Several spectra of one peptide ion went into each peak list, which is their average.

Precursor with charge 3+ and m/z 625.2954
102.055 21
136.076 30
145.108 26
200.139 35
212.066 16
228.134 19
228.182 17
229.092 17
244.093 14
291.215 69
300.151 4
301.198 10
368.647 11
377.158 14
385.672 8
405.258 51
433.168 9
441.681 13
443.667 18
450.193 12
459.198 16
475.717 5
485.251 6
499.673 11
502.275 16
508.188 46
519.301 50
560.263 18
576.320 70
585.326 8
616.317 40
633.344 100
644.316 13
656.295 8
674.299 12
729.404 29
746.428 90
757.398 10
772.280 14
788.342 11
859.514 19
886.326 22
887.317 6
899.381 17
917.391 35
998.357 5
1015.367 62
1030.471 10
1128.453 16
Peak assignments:
291.215	y1+
405.258	y2+
519.301	y3+
633.344	y4+
746.428	y5+
859.514	y6+
772.280	b5+
886.326	b6+
1015.367	b7+
1128.453	b8+
502.275	y3-NH3+
616.317	y4-NH3+
729.404	y5-NH3+
560.263	b4-H3PO4+
674.299	b5-H3PO4+
788.342	b6-H3PO4+
917.391	b7-H3PO4+
1030.471	b8-H3PO4+
200.139	int IN-CO
228.134	int IN
229.092	int NN
244.093	int NE
102.055	imm E
145.108	tag ion
887.317	b6+ isotope
What it could be:
1) (itraq4)-MSS(ph)QNNEIINNNK(itraq4) [toss-up, 55%]
2) (itraq4)-MS(ph)SQNNEIINNNK(itraq4) [toss-up, 40%]

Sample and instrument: This one is from Plasmodium falciparum. Peptide fragmentation: HCD.